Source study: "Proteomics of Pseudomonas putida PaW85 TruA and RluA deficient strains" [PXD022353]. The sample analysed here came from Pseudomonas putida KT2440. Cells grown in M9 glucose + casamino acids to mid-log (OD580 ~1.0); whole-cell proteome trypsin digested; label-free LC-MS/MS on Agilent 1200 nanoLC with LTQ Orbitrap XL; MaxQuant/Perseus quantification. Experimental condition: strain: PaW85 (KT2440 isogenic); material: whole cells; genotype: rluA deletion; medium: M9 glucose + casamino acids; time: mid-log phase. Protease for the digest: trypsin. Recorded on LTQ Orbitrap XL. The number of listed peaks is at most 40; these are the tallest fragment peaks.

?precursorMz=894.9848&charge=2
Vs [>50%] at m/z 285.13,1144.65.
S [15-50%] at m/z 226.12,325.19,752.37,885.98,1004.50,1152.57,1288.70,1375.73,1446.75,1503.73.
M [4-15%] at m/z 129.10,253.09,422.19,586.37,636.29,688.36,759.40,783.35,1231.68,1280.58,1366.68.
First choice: GLTAASGSPAFKDLVAQR
Conf.: probable
Other possibilities: nothing close
Monoisotopic mass: 1787.9530 Da
Share of listed intensity explained: 49%
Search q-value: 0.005
Measured neutral mass: 1787.955 Da
Annotation: 325.19 -> b4-H2O+; 586.37 -> y5+; 688.36 -> y13++; 759.40 -> y15++; 885.98 -> parent-H2O++; 1144.65 -> y10+; 1231.68 -> y11+; 1288.70 -> y12+; 1375.73 -> y13+; 1446.75 -> y14+